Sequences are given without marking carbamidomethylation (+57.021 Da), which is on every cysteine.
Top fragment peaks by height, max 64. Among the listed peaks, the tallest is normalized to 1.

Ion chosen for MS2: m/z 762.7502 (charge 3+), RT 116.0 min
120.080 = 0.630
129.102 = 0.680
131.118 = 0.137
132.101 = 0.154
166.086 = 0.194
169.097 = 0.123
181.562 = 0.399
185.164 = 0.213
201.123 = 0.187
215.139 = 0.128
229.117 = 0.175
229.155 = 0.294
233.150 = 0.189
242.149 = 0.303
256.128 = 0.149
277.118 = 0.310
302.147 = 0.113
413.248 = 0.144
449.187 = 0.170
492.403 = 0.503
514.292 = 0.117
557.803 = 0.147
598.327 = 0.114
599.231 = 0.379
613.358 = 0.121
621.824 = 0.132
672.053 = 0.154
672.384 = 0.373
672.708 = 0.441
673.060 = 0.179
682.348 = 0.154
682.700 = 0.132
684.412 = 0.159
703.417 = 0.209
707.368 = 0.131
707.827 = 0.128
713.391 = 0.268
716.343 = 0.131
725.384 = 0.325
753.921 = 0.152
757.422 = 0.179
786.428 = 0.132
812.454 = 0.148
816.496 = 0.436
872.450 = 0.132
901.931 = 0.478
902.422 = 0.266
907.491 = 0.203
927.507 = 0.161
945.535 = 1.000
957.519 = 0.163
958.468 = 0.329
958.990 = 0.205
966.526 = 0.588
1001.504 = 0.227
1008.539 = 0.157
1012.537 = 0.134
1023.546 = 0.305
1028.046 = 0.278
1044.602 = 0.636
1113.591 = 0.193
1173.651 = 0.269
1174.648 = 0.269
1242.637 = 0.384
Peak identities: imm(F) at 120.080, y1 at 132.101, y4-NH3²⁺ at 201.123, y2-H2O at 215.139, y2 at 233.150, b2 at 242.149, y9-NH3²⁺ at 514.292, b11²⁺ at 621.824, y6 at 703.417, y12²⁺ at 725.384, y7 at 816.496, y8 at 945.535, b9 at 966.526, y9 at 1044.602, b10 at 1113.591, y10 at 1173.651, y10+i at 1174.648, b11 at 1242.637
Proposed peptide: LQGPKIAEEFEVELERGKTL
How sure: very high, 99%
Modifications: none
Theoretical neutral mass: 2285.2267 Da
Precursor error: +0.9 ppm
Share of listed intensity explained: 37%
Cleavages seen: 10 of 19
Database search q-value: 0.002
Protein match: Pyruvate carboxylase, mitochondrial (PC, P11498)
Position in protein: 1039-1058

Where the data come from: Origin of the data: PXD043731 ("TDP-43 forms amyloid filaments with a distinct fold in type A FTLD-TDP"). Sample organism: Homo sapiens. Protease used: chymotrypsin. For these measurements the instrument was Orbitrap Eclipse and fragmentation was done by HCD.